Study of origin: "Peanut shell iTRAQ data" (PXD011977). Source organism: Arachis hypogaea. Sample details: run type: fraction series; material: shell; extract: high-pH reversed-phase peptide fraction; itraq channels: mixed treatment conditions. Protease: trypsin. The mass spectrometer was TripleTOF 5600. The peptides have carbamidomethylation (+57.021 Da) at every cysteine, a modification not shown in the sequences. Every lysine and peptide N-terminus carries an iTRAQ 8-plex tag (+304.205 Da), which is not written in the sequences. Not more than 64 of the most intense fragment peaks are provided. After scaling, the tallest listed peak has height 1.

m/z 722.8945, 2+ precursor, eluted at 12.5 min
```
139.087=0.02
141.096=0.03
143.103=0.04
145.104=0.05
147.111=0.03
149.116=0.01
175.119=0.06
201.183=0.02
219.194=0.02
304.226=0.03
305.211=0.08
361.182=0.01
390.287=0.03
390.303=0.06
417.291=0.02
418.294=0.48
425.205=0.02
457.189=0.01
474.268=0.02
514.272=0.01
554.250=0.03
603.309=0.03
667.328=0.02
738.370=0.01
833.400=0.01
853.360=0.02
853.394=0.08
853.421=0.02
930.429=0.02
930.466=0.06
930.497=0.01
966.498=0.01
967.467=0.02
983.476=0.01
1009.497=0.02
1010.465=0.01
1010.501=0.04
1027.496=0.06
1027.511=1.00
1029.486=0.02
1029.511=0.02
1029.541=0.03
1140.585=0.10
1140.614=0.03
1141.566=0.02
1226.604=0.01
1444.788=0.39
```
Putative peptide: IPPTEEIADR, confident
PTMs: only the fixed ones
Monoisotopic mass: 1443.7876 Da
Precursor mass error: -9.1 ppm
Matched intensity: 73%
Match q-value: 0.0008
Precursor neutral mass: 1443.774 Da
Order not shown by the fragments: T4-E5, A8-D9
What each peak is: 175.12: y1, 361.18: y3, 474.27: y4, 603.31: y5, 833.40: y7, 930.47: y8, 1027.51: y9, 418.29: b1, 1009.50: y9-H2O, 1010.47: y9-NH3, 390.30: a1, 1444.79: precursor, 425.21: internal PPTE, 554.25: internal PPTEE, 667.33: internal PPTEEI, 305.21: whole tag